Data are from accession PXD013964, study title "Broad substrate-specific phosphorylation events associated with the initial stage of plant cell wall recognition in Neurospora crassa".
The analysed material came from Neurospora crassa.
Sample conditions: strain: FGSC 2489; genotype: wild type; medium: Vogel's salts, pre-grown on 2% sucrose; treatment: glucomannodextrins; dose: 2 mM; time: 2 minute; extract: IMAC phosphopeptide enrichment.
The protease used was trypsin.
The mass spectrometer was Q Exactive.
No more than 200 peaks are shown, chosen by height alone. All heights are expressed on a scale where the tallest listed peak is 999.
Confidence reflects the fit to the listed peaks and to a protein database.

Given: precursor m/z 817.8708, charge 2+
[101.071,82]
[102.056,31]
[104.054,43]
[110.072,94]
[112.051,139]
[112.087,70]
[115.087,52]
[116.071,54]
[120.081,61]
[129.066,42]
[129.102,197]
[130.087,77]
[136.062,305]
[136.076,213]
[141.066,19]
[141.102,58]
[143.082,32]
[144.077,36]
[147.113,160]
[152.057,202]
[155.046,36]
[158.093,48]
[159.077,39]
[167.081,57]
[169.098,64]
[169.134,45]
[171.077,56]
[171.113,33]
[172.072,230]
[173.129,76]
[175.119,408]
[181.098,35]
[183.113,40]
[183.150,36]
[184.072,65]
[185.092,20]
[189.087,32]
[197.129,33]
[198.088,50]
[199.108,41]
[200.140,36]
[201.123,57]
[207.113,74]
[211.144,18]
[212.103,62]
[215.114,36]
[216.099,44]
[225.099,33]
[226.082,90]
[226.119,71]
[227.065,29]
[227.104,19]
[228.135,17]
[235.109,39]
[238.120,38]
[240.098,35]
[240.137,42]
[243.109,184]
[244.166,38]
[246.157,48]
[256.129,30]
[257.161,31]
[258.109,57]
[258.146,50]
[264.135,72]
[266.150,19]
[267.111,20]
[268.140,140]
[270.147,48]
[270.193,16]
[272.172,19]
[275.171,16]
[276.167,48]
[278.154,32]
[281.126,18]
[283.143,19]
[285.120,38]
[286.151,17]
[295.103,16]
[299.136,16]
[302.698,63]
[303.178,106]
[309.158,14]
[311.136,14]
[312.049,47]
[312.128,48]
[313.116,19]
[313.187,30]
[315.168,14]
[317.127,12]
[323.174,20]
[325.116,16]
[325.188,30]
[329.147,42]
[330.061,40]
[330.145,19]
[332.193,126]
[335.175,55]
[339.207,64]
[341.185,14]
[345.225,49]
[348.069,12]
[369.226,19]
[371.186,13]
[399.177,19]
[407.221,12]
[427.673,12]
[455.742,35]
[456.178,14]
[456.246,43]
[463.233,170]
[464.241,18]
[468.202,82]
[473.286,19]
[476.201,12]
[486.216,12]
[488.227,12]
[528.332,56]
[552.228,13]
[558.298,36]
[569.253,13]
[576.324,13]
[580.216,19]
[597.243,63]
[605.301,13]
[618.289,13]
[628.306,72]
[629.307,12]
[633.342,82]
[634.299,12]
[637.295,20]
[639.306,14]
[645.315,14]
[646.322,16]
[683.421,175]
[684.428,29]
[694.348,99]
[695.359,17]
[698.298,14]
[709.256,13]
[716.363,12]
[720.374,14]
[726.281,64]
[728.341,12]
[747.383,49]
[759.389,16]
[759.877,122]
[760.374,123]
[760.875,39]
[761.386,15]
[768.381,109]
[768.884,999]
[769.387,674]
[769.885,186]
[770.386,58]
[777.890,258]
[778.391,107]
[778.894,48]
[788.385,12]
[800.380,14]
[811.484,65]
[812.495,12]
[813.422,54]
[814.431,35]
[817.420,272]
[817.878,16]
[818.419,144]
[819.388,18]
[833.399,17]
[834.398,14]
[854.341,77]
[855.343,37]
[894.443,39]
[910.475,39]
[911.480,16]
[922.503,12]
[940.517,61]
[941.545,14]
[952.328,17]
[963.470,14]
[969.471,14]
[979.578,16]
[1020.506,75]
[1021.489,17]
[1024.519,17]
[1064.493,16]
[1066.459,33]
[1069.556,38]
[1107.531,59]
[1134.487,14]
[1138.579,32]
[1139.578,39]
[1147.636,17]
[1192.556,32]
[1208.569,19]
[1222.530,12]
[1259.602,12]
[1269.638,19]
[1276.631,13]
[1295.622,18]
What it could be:
1. [Gln->pyro-Glu]-QRMS[Phospho]EEQPLQVAR (prob. 0.99)
Modifications: cyclisation to pyroglutamate on the N-terminus and phosphorylation on S4 | Theoretical neutral mass: 1633.7284 Da | Precursor mass error: -0.8 ppm | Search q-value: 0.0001 | Source protein: 26S proteasome regulatory subunit 7 homolog (rpt-1, Q7SDQ8) | Residues: 89-101 | Stretches of unproven order: Q1-R2, P8-L9
Marked peaks:
- immonium Q, 101.07
- immonium E, 102.06
- immonium M, 104.05
- immonium R-NH3, 112.09
- y1-NH3, 158.09
- y1, 175.12
- y2, 246.16
- b2, 268.14
- y3, 345.23
- a3, 371.19
- b3, 399.18
- b7-H3PO4²⁺, 427.67
- b4-H3PO4, 468.20
- y4, 473.29
- b8-H3PO4²⁺, 476.20
- b5-H3PO4, 597.24
- y6, 683.42
- y6+i, 684.43
- b6-H3PO4, 726.28
- parent-H3PO4²⁺, 768.88
- parent-H3PO4²⁺+i, 769.39
- parent-H3PO4²⁺+2i, 769.89
- parent-H3PO4²⁺+3i, 770.39
- y7, 811.48
- parent²⁺, 817.88
- b7-H3PO4, 854.34
- b7-H3PO4+i, 855.34
- y8-H2O, 922.50
- y8, 940.52
- b7, 952.33
- b9-H3PO4, 1064.49
- y9, 1069.56
- y10-H3PO4, 1138.58
- y10-H3PO4+i, 1139.58
- b10-H3PO4, 1192.56
- y11-H3PO4, 1269.64